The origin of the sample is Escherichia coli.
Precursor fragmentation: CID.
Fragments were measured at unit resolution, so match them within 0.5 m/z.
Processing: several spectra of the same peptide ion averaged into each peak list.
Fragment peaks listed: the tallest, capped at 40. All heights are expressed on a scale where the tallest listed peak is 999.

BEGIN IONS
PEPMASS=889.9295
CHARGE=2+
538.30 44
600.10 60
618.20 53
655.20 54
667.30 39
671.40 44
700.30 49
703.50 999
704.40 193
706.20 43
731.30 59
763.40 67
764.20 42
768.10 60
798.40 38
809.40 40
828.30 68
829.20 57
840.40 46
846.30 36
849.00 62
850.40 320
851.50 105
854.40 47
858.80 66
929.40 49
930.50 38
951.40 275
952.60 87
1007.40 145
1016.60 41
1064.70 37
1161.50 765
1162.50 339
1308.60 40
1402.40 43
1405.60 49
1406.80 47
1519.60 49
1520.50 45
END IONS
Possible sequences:
1. EDEPM[+15.9949]PLTSGEFAVLK (prob. 99%)
PTMs: oxidation on M5 | Calculated mass: 1777.8444 Da | Cleavages seen: 7 of 15 | Protein: DNA-binding dual transcriptional regulator OmpR (ompR, P0AA16) | Residues: 155-170 | Protein's organism: Escherichia coli | Residues whose order the peaks leave open: E1-E3, P6-L7, G10-V14, L15-K16
Peak labels: y7 = 763.40 | y8 = 850.40 | y9 = 951.40 | y11 = 1161.50 | y12 = 1308.60 | y13 = 1405.60 | y13²⁺ = 703.50 | b5 = 618.20 | b7 = 828.30 | b8 = 929.40 | b14 = 1519.60 | b5-H2O = 600.10 | y8+i = 851.50 | y9+i = 952.60 | y11+i = 1162.50 | b14+i = 1520.50